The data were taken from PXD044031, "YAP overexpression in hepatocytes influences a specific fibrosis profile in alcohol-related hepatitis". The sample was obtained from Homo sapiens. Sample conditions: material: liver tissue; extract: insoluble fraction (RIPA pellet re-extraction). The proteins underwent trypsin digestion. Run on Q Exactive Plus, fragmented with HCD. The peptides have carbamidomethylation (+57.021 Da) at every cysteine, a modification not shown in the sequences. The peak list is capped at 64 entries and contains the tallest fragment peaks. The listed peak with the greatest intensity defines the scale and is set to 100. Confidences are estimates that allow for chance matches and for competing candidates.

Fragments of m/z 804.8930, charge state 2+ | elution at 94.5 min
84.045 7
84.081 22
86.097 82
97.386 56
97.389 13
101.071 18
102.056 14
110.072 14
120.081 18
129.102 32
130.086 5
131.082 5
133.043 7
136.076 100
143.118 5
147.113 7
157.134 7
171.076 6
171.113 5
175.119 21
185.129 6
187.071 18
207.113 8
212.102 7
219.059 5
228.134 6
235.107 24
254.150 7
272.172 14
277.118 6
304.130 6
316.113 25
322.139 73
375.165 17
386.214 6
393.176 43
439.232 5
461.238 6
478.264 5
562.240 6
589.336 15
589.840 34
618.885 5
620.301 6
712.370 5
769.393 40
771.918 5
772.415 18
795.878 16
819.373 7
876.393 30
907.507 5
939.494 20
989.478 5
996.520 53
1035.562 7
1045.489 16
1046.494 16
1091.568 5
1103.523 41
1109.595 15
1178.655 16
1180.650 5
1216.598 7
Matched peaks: 175.119: y1 +R, 562.240: y4 +CP[Oxidation]N, 819.373: y7 +SGI, 876.393: y8 +G, 989.478: y9 +L, 1046.494: y10 +G, 1103.523: y11 +G, 1216.598: y12 +L, 322.139: b3 +SAY, 393.176: b4 +A, 620.301: b7 +LGG, 304.130: b3-18, 375.165: b4-18, 131.082: a2, 795.878: prec-18^2, 143.118: internal-LG-28, 157.134: internal-AL-28, 171.113: internal-LG, 185.129: internal-AL, 207.113: internal-AY-28, 228.134: internal-LGG, 235.107: internal-AY, 86.097: Imm-L/I, 133.043: Imm-C(cam), 136.076: Imm-Y
Assignment: SAYALGGLGSGICP[Oxidation]NR 70%